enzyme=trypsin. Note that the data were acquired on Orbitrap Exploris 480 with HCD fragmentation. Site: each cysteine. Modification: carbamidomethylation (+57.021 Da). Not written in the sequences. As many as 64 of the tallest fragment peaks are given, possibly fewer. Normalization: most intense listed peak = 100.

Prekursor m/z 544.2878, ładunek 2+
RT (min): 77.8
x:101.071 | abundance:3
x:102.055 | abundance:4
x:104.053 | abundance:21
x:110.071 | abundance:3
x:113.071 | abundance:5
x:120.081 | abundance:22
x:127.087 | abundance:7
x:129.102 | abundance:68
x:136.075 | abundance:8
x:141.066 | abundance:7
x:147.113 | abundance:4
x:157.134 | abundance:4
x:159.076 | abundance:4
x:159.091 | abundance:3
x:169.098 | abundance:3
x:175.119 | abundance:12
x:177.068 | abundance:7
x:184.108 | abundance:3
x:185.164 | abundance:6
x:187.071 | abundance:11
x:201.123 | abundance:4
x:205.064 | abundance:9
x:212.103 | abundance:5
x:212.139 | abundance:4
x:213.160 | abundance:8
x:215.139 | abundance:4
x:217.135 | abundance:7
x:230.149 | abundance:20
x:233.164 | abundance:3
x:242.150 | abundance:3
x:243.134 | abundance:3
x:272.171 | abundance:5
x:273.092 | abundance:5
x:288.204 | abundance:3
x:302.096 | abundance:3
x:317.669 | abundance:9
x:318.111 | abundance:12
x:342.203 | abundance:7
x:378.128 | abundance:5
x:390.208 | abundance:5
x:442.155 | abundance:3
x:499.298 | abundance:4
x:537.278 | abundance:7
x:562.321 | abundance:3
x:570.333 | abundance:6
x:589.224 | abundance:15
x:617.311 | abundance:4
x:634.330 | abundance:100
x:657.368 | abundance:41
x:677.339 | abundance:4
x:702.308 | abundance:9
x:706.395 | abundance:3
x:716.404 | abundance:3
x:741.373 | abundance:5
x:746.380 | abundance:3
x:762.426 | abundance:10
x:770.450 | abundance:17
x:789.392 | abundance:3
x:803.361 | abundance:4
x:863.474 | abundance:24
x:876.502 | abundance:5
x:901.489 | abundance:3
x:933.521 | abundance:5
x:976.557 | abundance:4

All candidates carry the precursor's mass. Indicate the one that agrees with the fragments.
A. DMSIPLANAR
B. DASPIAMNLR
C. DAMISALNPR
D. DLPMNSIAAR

C: DAMISALNPR. How many b and y ions does each candidate match? 1 for A, 4 for B, 9 for C and 1 for D.

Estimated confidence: 90%
Marked peaks: 175.12 (y1), 272.17 (y2), 499.30 (y4), 570.33 (y5), 657.37 (y6), 770.45 (y7), 901.49 (y8), 187.07 (b2), 318.11 (b3), 159.08 (a2), 104.05 (M immonium)
Further peaks fit a co-eluting peptide: M(+15.99)GADDFITKPFSQR (3+, m/z 543.60): 205.06 (b2), 390.21 (y3), 537.28 (y4), 634.33 (y5), 762.43 (y6), 863.47 (y7), 976.56 (y8)